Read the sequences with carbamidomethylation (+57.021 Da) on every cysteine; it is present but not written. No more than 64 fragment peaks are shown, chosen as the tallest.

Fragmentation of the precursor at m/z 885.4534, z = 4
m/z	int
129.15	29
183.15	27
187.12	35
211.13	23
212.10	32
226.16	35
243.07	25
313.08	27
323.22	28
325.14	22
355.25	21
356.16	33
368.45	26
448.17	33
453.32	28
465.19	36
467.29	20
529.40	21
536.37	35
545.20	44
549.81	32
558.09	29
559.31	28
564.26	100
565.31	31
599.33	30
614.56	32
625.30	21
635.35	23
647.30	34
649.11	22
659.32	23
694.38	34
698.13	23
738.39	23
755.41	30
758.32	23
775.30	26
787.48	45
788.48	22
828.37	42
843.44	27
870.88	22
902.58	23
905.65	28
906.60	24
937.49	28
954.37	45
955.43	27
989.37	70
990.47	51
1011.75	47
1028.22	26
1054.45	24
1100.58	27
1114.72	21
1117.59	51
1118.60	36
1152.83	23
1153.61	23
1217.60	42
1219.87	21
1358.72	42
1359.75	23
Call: LNQPSQSAQPPGVNVPNPQGGIAAVQSDLEQNQR [90%]
PTMs: none
Theoretical neutral mass: 3537.7560 Da
Precursor mass error: +8.0 ppm
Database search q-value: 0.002
Protein: General negative regulator of transcription subunit 1 (CDC39, P25655)
Precursor neutral mass: 3537.784 Da
Residues the ladder does not order: L1-Q3, S5-S7, A8-Q9, P10-V15, P16-I22, A23-V25, L29-E30, Q31-R34
Labelled peaks: 989.37 = y8 | 990.47 = y8 13C | 1117.59 = y9 | 1011.75 = y19 2+ | 787.48 = y6 | 954.37 = b9 | 545.20 = y4 | 1358.72 = y12 | 1118.60 = y9 13C | 356.16 = b3 | 755.41 = b7 | 937.49 = b9-NH3 | 453.32 = b4 | 955.43 = b9 13C | 1359.75 = y12 13C | 902.58 = y7 | 738.39 = b7-NH3 | 211.13 = b2-NH3 | 788.48 = y6 13C

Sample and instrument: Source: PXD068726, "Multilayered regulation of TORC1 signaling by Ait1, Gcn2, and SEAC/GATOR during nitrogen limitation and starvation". This one is from Saccharomyces cerevisiae. The study examines how the TORC1 regulators Ait1, Gcn2 and SEAC/GATOR tune TORC1 signalling in budding yeast as cells shift from glutamine to proline medium and then to complete nitrogen starvation. Phosphoproteomics, with total protein measured from the enrichment flow-through, is compared across mutant strains and nitrogen conditions. Proteins were cut into peptides with trypsin. Instrument for these spectra: Orbitrap Fusion Lumos. Fragments were measured at unit resolution, so match them within 0.5 m/z.